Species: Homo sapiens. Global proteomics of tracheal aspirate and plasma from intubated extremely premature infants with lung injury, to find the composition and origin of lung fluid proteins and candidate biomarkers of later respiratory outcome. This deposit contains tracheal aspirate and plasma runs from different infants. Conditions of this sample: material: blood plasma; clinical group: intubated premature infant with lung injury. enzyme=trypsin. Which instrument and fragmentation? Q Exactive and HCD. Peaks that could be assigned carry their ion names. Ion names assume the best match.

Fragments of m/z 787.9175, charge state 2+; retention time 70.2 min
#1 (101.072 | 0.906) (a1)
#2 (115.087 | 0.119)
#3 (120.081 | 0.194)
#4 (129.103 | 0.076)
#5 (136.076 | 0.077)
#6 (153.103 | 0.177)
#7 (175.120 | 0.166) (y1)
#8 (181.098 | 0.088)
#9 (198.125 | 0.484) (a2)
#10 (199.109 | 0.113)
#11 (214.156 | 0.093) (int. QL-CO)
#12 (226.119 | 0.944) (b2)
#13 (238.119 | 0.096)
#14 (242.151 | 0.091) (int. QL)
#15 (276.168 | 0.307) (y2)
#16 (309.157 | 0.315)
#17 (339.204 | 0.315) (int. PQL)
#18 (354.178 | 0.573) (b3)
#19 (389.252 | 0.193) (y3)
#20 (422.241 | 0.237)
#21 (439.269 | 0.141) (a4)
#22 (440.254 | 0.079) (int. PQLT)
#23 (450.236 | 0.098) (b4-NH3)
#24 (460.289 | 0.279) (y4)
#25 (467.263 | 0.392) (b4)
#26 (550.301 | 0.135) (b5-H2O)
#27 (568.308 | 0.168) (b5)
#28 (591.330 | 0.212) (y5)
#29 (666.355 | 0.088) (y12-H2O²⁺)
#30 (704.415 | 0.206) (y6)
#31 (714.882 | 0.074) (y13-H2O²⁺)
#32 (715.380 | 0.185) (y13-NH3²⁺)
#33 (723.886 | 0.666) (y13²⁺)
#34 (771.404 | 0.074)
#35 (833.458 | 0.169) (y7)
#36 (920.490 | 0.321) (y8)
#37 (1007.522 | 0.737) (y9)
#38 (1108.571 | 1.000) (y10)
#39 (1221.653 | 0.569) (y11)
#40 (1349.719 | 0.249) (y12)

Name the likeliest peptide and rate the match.
- (+57.02)-APQLTSSELMAITR, 85%
- something unlisted, 15%

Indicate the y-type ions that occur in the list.
y1, y2, y3, y4, y5, y6, y7, y8, y9, y10, y11, y12 and y13.

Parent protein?
Alpha-fetoprotein (AFP, P02771), residues 439 to 452.